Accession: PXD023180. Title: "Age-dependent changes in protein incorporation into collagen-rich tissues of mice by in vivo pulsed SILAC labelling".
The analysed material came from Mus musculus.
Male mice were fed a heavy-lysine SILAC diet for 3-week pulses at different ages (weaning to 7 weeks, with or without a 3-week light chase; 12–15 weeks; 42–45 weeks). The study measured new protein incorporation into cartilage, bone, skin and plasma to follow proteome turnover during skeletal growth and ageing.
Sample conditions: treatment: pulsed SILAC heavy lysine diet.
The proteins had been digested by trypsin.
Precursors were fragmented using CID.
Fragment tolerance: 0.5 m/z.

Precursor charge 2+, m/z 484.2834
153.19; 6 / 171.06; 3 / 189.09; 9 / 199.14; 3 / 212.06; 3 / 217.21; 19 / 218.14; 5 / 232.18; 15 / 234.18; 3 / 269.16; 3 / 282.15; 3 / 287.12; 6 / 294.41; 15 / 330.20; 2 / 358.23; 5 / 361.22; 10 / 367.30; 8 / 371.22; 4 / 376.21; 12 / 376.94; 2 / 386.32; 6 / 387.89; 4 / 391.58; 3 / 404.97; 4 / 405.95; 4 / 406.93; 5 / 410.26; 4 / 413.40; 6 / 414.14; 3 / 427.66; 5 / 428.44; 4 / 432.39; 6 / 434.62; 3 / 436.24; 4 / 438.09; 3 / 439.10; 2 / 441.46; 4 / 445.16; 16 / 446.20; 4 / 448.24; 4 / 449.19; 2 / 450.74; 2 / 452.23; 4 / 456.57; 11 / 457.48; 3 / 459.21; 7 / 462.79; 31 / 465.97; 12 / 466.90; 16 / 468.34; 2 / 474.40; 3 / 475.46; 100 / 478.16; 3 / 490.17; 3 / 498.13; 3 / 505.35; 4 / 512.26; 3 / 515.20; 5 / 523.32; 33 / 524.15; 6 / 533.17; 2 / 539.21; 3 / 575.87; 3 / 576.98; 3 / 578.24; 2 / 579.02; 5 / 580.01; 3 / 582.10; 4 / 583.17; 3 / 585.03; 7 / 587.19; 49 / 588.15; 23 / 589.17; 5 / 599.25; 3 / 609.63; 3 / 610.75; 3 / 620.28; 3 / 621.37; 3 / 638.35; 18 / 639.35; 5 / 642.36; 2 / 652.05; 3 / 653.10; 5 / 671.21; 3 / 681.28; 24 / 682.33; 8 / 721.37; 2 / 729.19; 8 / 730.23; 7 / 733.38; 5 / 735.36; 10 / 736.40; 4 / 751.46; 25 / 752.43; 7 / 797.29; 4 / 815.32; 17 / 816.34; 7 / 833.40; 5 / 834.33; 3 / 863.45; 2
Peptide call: SEIDHVK[+6.0201]K[+6.0201]
Probability correct: 0.99
Precursor mass error: -1.5 ppm
Matched intensity: 44%
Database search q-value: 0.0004
Neutral mass: 966.552 Da
Fragment annotation: 153.19 y1, 189.09 a2, 199.14 b2-H2O, 217.21 b2, 269.16 y2-H2O, 287.12 y2, 330.20 b3, 367.30 y6-H2O(2+), 376.21 y6(2+), 386.32 y3, 445.16 b4, 446.20 b4 M+1, 475.46 parent-H2O(2+), 523.32 y4, 524.15 y4 M+1, 638.35 y5, 639.35 y5 M+1, 681.28 b6, 682.33 b6 M+1, 751.46 y6, 752.43 y6 M+1, 815.32 b7, 816.34 b7 M+1, 863.45 y7-NH3